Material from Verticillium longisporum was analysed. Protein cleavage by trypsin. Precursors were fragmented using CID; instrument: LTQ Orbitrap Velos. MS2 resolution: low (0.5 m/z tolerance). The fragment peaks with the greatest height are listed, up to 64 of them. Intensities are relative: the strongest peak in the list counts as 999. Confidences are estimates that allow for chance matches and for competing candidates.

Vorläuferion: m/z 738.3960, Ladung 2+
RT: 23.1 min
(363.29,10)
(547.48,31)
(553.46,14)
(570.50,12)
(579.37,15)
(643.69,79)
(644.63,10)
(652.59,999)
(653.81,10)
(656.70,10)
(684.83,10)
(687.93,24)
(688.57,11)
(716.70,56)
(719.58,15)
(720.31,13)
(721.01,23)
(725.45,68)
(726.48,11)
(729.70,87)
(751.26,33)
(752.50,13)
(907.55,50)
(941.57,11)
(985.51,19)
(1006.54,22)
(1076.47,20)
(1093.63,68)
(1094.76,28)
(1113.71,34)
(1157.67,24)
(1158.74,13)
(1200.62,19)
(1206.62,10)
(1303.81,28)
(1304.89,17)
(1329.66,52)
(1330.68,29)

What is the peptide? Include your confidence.
1. TAPISVRPYQSEK, confident

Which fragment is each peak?
547.48: y9²⁺ | 652.59: y11²⁺ | 687.93: y12²⁺ | 725.45: b7 | 726.48: b7 iso1 | 729.70: parent-H2O²⁺ | 751.26: y6 | 907.55: y7 | 985.51: b9 | 1006.54: y8 | 1076.47: y9-NH3 | 1093.63: y9 | 1094.76: y9 iso1 | 1113.71: b10 | 1200.62: b11 | 1303.81: y11 | 1304.89: y11 iso1 | 1329.66: b12 | 1330.68: b12 iso1

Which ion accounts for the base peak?
m/z 652.59 corresponds to y11²⁺, i.e. the last 11 residues (PISVRPYQSEK), charge 2+.